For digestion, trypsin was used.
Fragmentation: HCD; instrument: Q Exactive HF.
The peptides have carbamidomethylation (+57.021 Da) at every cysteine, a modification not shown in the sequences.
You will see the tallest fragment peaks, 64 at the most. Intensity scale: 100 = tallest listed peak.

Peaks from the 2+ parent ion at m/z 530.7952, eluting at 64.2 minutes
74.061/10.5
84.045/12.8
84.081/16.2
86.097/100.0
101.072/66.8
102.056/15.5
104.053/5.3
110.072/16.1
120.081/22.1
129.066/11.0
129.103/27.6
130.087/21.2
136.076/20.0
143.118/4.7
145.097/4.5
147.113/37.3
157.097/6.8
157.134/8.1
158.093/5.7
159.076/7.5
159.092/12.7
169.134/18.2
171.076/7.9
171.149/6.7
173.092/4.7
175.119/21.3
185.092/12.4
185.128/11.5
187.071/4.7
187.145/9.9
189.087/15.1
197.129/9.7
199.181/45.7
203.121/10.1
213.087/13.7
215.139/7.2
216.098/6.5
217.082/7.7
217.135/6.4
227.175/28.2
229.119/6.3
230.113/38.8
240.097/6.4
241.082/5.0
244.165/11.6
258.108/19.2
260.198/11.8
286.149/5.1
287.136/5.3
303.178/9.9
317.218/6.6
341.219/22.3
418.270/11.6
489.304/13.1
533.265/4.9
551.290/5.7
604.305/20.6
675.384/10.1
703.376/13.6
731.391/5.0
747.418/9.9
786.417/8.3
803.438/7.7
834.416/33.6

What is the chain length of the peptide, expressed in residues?
It contains 9 residues.

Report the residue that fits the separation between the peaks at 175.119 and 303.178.
They sit 128.059 apart, and that matches glutamine (Q) (residue mass 128.059).

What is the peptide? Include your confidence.
1) IIMVATEQR - 99%

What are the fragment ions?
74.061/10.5 T immonium
84.045/12.8 E-18 immonium
84.081/16.2 ?
86.097/100.0 L/I immonium
101.072/66.8 Q immonium
102.056/15.5 E immonium
104.053/5.3 M immonium
110.072/16.1 ?
120.081/22.1 ?
129.066/11.0 ?
129.103/27.6 ?
130.087/21.2 ?
136.076/20.0 ?
143.118/4.7 ?
145.097/4.5 ?
147.113/37.3 ?
157.097/6.8 ?
157.134/8.1 ?
158.093/5.7 y1-17
159.076/7.5 ?
159.092/12.7 ?
169.134/18.2 ?
171.076/7.9 ?
171.149/6.7 ?
173.092/4.7 ?
175.119/21.3 y1
185.092/12.4 ?
185.128/11.5 ?
187.071/4.7 ?
187.145/9.9 ?
189.087/15.1 ?
197.129/9.7 ?
199.181/45.7 a2
203.121/10.1 ?
213.087/13.7 ?
215.139/7.2 ?
216.098/6.5 ?
217.082/7.7 ?
217.135/6.4 ?
227.175/28.2 b2
229.119/6.3 ?
230.113/38.8 ?
240.097/6.4 ?
241.082/5.0 ?
244.165/11.6 ?
258.108/19.2 ?
260.198/11.8 ?
286.149/5.1 y2-17
287.136/5.3 ?
303.178/9.9 y2
317.218/6.6 ?
341.219/22.3 ?
418.270/11.6 ?
489.304/13.1 ?
533.265/4.9 y4
551.290/5.7 ?
604.305/20.6 y5
675.384/10.1 ?
703.376/13.6 y6
731.391/5.0 ?
747.418/9.9 ?
786.417/8.3 ?
803.438/7.7 ?
834.416/33.6 y7

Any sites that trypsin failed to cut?
Zero missed sites.

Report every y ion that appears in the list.
y1, y2, y4, y5, y6 and y7.